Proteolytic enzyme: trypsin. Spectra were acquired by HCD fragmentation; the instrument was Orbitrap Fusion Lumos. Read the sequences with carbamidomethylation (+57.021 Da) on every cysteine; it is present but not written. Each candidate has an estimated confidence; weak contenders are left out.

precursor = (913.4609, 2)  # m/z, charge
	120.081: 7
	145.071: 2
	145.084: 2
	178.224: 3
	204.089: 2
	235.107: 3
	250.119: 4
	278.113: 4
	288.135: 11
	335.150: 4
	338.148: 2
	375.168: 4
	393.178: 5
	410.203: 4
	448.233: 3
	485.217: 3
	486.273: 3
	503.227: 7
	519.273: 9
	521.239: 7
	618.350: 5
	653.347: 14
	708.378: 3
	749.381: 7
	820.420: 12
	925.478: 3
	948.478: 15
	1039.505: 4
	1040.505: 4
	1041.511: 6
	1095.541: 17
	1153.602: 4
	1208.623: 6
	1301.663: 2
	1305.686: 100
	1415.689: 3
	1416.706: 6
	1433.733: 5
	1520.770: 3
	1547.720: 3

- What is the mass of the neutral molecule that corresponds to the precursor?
  It is 1824.907 Da, since (m/z − 1.00728) × 2 gives that value.

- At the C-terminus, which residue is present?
  The residue is arginine (R).

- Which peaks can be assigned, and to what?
  y11 = 1305.686 | y9 = 1095.541 | y8 = 948.478 | y11 2+ = 653.347 | y7 = 820.420 | b3-H2O = 288.135 | y4 = 519.273 | Imm-F = 120.081 | y6 = 749.381 | b5-H2O = 503.227 | b5 = 521.239 | y12-NH3 = 1416.706 | y10 = 1208.623 | b4 = 393.178 | y5 = 618.350 | y12 = 1433.733 | y2 = 335.150 | b4-H2O = 375.168 | y3 = 448.233 | internal-SF = 235.107 | y13 = 1520.770 | internal-QPLF = 486.273

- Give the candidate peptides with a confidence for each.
  * ASFSQPLFQAMVAICR, 99%

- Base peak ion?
  Peak m/z 1305.686 -> y11: the last 11 residues (PLFQAMVAICR), charge 1+.

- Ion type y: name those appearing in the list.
  y2, y3, y4, y5, y6, y7, y8, y9, y10, y11, y12 and y13.

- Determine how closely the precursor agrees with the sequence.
  The m/z calculates to 913.4580, so the error is +3.1 ppm.

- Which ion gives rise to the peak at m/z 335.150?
  The peak at m/z 335.150 belongs to y2, i.e. the last 2 residues (CR), charge 1+.